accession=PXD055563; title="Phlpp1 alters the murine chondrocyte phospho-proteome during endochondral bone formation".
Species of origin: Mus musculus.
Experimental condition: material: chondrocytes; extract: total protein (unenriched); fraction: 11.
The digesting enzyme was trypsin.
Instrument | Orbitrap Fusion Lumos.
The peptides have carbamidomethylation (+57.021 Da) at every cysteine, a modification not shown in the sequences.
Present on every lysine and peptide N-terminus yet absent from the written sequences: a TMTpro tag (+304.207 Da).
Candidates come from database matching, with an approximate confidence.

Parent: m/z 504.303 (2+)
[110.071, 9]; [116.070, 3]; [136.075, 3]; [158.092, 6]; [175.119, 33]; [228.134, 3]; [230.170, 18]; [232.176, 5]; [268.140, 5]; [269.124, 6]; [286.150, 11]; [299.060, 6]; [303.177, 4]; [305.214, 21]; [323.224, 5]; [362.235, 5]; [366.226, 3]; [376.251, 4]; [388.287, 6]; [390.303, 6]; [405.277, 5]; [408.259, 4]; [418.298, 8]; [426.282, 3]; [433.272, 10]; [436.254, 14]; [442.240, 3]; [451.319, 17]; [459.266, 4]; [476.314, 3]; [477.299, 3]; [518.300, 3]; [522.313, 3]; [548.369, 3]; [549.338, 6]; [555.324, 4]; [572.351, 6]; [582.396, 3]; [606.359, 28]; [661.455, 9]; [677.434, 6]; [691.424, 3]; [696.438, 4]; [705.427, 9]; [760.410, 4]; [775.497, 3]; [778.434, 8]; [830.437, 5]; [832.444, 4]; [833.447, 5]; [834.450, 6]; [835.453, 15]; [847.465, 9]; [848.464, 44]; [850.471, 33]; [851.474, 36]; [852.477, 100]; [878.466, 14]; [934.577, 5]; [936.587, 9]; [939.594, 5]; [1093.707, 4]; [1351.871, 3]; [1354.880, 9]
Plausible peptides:
1. MLVGGAR, 75%
2. MLGVGAR, 10%
Two adjacent residues could be the other way round.
Precursor neutral mass: 1006.591 Da
Fragment matches (best match):
- y1, 175.12
- y3, 303.18
- y5, 459.27
- y6, 572.35
- b1, 436.25
- b2, 549.34
- b4, 705.43
- y1-NH3, 158.09
- y3-NH3, 286.15
- y5-NH3, 442.24
- y6-NH3, 555.32
- a1, 408.26
- a4, 677.43
- tag ion, 305.21